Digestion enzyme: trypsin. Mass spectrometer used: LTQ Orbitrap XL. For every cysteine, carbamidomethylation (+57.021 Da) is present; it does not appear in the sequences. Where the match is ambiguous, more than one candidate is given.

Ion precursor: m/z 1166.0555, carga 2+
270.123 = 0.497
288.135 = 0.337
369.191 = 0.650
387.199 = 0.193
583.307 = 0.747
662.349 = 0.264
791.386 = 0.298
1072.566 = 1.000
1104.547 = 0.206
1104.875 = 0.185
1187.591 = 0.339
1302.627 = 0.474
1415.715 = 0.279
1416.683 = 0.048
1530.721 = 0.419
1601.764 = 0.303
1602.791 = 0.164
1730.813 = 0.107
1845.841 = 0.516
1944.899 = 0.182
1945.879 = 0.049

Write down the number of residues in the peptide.
The peptide is 20 residues long.

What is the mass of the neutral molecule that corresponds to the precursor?
2330.096 Da, found by subtracting 1.00728 from the m/z and multiplying the difference by 2.

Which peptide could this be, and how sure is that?
WTVVDEADLDDPAIETWLDK - 0.99

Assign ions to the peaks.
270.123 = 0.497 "b2-H2O"
288.135 = 0.337 "b2"
369.191 = 0.650 "b3-H2O"
387.199 = 0.193 "b3"
583.307 = 0.747 "?"
662.349 = 0.264 "y5"
791.386 = 0.298 "y6"
1072.566 = 1.000 "y9"
1104.547 = 0.206 "?"
1104.875 = 0.185 "?"
1187.591 = 0.339 "y10"
1302.627 = 0.474 "y11"
1415.715 = 0.279 "y12"
1416.683 = 0.048 "?"
1530.721 = 0.419 "y13"
1601.764 = 0.303 "y14"
1602.791 = 0.164 "?"
1730.813 = 0.107 "y15"
1845.841 = 0.516 "y16"
1944.899 = 0.182 "y17"
1945.879 = 0.049 "?"

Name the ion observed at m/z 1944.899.
The ion y17 accounts for m/z 1944.899: the last 17 residues (VDEADLDDPAIETWLDK), charge 1+.

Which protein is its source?
Transcription termination/antitermination protein NusA (nusA, Q88DV6), residues 62 to 81.

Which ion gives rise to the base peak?
Ion: y9. m/z: 1072.566. Corresponds to the last 9 residues (PAIETWLDK), charge 1+.